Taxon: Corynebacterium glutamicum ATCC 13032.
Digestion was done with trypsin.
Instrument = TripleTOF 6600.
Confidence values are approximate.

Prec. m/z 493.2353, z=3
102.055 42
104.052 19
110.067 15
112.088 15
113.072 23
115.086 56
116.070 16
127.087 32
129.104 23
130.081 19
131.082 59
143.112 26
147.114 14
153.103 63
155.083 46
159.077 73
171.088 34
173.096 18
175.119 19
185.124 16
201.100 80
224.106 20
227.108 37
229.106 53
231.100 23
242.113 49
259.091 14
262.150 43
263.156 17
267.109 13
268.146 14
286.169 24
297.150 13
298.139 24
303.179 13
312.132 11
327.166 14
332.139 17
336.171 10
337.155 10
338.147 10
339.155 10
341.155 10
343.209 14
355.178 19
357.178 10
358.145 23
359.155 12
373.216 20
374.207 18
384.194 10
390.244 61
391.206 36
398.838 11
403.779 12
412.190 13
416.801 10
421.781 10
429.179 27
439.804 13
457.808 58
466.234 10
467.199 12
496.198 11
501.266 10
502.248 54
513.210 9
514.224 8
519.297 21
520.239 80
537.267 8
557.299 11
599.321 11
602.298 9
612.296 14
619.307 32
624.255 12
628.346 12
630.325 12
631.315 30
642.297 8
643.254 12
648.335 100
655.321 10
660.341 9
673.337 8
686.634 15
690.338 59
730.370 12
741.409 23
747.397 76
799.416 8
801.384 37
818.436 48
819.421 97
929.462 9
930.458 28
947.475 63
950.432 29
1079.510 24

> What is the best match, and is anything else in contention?
TGSGPMEAVEESRK (0.99)

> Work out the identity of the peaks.
mz,ion
648.335,y5
747.397,y6
159.077,b2
947.475,y8
390.244,y3
131.082,a2
242.113,int SGP
818.436,y7
102.055,imm(E)
631.315,y5-NH3
930.458,y8-NH3
358.145,int PME
129.104,y1-H2O
519.297,y4
373.216,y3-NH3
224.106,int SGP-H2O
104.052,imm(M)
374.207,y6(2+)
112.088,imm(R-NH3)
147.114,y1
730.370,y6-NH3
630.325,y5-H2O
513.210,b6-H2O
929.462,y8-H2O

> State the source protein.
DUF3117 domain-containing protein (Cgl1114, Q8NRD8), residues 8 to 21.

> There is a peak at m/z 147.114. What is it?
The ion observed at m/z 147.114 is y1. It represents the last residue (K), charge 1+.